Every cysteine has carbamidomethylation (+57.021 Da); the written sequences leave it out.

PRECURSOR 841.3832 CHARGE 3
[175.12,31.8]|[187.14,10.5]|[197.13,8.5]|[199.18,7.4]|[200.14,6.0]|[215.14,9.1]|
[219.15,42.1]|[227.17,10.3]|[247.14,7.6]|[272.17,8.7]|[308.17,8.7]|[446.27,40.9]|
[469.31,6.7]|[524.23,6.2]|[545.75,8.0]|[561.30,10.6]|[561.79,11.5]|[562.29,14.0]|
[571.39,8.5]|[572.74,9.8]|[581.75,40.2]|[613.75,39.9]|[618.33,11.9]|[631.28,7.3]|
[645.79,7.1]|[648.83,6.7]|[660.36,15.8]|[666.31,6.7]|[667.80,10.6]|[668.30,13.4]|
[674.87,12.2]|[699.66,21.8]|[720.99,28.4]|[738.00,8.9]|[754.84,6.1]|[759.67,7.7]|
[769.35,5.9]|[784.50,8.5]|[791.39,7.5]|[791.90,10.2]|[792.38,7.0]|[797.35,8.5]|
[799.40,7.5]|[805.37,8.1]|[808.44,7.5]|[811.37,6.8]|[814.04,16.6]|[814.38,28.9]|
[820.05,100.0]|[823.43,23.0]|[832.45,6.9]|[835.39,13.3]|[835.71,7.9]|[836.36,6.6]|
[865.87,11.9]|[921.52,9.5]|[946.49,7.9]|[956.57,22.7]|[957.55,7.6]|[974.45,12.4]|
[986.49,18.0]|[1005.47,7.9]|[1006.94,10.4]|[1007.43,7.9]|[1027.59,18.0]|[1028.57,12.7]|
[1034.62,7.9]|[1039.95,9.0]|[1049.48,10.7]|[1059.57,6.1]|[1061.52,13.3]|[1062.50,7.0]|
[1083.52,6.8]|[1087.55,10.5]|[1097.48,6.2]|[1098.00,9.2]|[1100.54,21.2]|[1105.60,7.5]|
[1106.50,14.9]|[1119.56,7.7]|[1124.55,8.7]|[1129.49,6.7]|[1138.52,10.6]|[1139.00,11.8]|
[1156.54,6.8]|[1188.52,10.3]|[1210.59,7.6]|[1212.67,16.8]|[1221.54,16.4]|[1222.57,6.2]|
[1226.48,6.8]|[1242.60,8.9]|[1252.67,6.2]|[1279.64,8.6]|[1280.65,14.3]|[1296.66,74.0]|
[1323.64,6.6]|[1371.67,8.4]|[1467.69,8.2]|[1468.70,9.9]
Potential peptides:
#1 FVDGLM[Oxidation]IHSGDPVNYYVDTAVR, carrying a calcium ion in place of two protons (+37.947 Da) at an undetermined site - probable, 90%
Species: Homo sapiens
Annotated peaks: y1 (175.12) | y4 (446.27) | y5 (561.30) | y6 (660.36) | y7 (823.43) | y8 (986.49) | y9 (1100.54) | y11 (1296.66) | y11²⁺ (648.83) | y14²⁺ (797.35) | y15²⁺ (865.87) | y19³⁺ (720.99) | b2 (247.14) | b11 (1226.48) | b11²⁺ (613.75) | y11-NH3 (1279.64) | y20-H2O²⁺ (1129.49) | a2 (219.15) | prec-CH4SO³⁺ (820.05) | prec-H2O³⁺ (835.39) | prec-NH3³⁺ (835.71)

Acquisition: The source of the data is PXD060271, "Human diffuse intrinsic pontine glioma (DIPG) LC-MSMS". Source organism: Homo sapiens. The sample: material: cells; extract: anti-Flag immunoprecipitation. Enzymatic digestion was performed using trypsin. The measurements used Q Exactive HF as the mass spectrometer and HCD for fragmentation.